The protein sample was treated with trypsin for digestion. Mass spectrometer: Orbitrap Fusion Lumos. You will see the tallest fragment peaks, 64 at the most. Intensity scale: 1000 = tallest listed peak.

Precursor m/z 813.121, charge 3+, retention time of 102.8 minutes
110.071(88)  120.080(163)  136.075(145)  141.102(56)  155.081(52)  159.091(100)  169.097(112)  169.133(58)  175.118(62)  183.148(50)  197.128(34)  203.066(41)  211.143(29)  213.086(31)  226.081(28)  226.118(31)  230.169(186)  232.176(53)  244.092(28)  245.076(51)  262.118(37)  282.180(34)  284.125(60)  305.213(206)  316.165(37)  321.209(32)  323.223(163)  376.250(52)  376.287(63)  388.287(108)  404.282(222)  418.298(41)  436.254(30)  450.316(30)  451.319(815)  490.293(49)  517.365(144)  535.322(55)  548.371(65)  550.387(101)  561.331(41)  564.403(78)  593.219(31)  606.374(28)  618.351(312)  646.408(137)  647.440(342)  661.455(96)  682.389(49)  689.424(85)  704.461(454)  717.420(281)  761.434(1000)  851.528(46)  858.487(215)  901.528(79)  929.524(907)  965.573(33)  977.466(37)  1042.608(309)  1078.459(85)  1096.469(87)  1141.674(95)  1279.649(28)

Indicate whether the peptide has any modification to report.
Yes. What should be reported: a TMTpro tag on the N-terminus and a TMTpro tag on K17.

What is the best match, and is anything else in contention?
- (+304.21)-VLEDPAIVSDENFGPVK(+304.21) (prob. 0.99)

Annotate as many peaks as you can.
immonium F 120.08; internal PA-CO 141.10; internal GP 155.08; internal PA 169.10; internal PV-CO 169.13; internal PV 197.13; internal SD 203.07; internal DP 213.09; internal EN-H2O 226.08; internal EN 244.09; internal ED 245.08; internal NF 262.12; internal PAI 282.18; internal DPA 284.13; tag ion 305.21; a1 376.29; b1 404.28; y1 451.32; b2 517.37; y2 550.39; b3 646.41; y3 647.44; y4 704.46; b4 761.43; y5 851.53; b5 858.49; a6 901.53; b6 929.52; y6 965.57; b7 1042.61; b8 1141.67; y9-NH3 1279.65